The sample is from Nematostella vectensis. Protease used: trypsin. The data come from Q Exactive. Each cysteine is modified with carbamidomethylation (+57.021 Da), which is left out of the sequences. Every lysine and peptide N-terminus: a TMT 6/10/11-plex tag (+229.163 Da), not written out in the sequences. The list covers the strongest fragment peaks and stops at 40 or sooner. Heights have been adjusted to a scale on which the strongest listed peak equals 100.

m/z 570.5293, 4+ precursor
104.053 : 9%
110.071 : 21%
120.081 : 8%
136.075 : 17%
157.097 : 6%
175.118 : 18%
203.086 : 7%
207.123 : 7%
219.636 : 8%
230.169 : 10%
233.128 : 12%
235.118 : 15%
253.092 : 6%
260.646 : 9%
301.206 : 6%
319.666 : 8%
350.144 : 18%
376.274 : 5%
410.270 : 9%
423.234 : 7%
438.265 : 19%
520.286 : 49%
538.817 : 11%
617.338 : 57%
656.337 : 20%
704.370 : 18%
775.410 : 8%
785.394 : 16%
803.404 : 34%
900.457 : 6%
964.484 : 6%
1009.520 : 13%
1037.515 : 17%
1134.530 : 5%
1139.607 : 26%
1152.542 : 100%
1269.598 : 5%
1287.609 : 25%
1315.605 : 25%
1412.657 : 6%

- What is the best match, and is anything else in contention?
  AHMSFPHDYPYSPPTFR
ID confidence: confident, 99%

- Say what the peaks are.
  104.053 imm(M), 110.071 imm(H), 120.081 imm(F), 136.075 imm(Y), 175.118 y1, 207.123 internal-PH-CO, 219.636 b2 2+, 230.169 cleaved tag, 235.118 internal-PH, 253.092 internal-HD, 260.646 y4 2+, 301.206 b1, 319.666 b4-H2O 2+, 350.144 internal-PHD, 410.270 a2, 423.234 y3, 438.265 b2, 520.286 y4, 617.338 y5, 656.337 b4, 704.370 y6, 775.410 a5, 785.394 b5-H2O, 803.404 b5, 900.457 b6, 964.484 y8, 1009.520 a7, 1037.515 b7, 1134.530 b8-H2O, 1152.542 b8, 1287.609 a9, 1315.605 b9, 1412.657 b10

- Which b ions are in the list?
  b1, b2, b4, b5, b6, b7, b8, b9 and b10.

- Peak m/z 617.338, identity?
  The peak at m/z 617.338 is assigned to y5, which represents the last 5 residues (PPTFR), charge 1+.

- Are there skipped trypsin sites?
  Missed sites: 0.

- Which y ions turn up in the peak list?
  y1, y3, y4, y5, y6 and y8.